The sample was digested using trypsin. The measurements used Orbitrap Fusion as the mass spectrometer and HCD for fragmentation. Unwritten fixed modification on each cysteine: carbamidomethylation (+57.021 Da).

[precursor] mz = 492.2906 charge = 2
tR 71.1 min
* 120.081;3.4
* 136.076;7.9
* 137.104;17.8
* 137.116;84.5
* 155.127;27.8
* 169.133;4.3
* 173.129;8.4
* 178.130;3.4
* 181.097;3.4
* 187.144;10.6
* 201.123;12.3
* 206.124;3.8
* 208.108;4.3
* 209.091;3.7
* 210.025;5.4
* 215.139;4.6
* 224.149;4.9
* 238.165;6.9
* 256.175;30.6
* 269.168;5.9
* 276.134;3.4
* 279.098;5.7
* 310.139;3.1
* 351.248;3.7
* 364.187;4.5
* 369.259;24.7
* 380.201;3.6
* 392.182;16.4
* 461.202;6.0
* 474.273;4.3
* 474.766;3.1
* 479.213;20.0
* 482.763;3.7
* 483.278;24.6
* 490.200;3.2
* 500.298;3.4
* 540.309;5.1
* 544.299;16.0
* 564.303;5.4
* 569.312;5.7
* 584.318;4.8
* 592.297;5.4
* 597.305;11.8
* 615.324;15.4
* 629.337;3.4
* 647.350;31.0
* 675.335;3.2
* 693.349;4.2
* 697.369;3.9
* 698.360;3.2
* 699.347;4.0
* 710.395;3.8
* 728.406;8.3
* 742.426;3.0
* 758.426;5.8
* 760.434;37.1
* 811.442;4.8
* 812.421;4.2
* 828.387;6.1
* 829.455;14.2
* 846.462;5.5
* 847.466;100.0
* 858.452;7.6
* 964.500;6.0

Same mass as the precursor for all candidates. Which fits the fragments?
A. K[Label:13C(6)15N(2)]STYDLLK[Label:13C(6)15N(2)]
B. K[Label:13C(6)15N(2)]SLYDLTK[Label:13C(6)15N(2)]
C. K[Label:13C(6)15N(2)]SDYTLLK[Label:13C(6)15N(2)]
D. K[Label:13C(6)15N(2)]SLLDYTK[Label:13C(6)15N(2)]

Option B, K[Label:13C(6)15N(2)]SLYDLTK[Label:13C(6)15N(2)]. The counts of b and y ions that match are 5 for A, 11 for B, 5 for C and 8 for D.

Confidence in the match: 99%
Assignments: [(847.466, "y(7)"), (137.116, "y(1)-H2O"), (760.434, "y(6)"), (647.350, "y(5)"), (256.175, "y(2)"), (155.127, "y(1)"), (369.259, "y(3)"), (479.213, "internal SLYD"), (392.182, "internal LYD"), (615.324, "b(5)"), (829.455, "b(7)"), (201.123, "internal SL"), (187.144, "internal LT-CO"), (173.129, "internal SL-CO"), (728.406, "b(6)"), (136.076, "Imm-Y"), (238.165, "y(2)-H2O"), (279.098, "internal YD"), (224.149, "b(2)"), (811.442, "b(7)-H2O"), (215.139, "internal LT"), (364.187, "internal SLY"), (812.421, "b(7)-NH3"), (710.395, "b(6)-H2O"), (351.248, "y(3)-H2O"), (500.298, "b(4)"), (629.337, "y(5)-H2O"), (742.426, "y(6)-H2O")]